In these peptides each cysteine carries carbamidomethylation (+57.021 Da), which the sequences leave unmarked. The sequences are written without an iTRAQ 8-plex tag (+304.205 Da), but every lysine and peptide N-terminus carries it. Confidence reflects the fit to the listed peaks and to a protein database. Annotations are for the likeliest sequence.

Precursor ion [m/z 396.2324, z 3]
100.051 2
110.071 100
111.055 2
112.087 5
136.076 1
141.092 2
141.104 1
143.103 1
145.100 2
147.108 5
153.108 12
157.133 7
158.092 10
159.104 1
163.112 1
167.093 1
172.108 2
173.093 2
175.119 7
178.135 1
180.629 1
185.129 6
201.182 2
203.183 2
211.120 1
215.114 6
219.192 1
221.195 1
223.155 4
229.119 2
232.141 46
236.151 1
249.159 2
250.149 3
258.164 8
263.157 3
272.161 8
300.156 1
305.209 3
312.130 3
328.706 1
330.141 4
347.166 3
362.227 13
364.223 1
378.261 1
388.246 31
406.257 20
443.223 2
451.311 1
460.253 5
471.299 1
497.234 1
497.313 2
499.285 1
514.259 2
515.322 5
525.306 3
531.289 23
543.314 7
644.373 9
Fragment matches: 175.119 -> y1 +R, 232.141 -> y2 +G, 347.166 -> y3 +D, 460.253 -> y4 +L, 531.289 -> y5 +A, 644.373 -> y6 +I, 406.257 -> b1 +T, 543.314 -> b2 +H, 272.161 -> b2++, 328.706 -> b3++ +I, 364.223 -> b4++ +A, 158.092 -> y1-NH3, 215.114 -> y2-NH3, 330.141 -> y3-NH3, 443.223 -> y4-NH3, 514.259 -> y5-NH3, 525.306 -> b2-H2O, 263.157 -> b2-H2O++, 378.261 -> a1, 515.322 -> a2, 157.133 -> int IA-CO, 185.129 -> int IA, 229.119 -> int LD, 300.156 -> int ALD, 110.071 -> Imm-H, 112.087 -> Imm-R-NH3
Candidates:
* THIALDGR [very high]
Modified residues: only the fixed ones
Molecular formula: C44[13C]7H87N16[15N]O15
Precursor error: -1.6 ppm
Cleavages seen: 7 of 7
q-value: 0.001
Measured neutral mass: 1185.675 Da
Residues the ladder does not order: none

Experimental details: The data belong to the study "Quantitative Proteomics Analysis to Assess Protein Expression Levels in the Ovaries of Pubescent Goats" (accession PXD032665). Species of origin: Capra hircus. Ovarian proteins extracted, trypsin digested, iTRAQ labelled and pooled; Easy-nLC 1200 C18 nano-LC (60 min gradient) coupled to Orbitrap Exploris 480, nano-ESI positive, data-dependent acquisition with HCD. Protein digestion was performed with trypsin.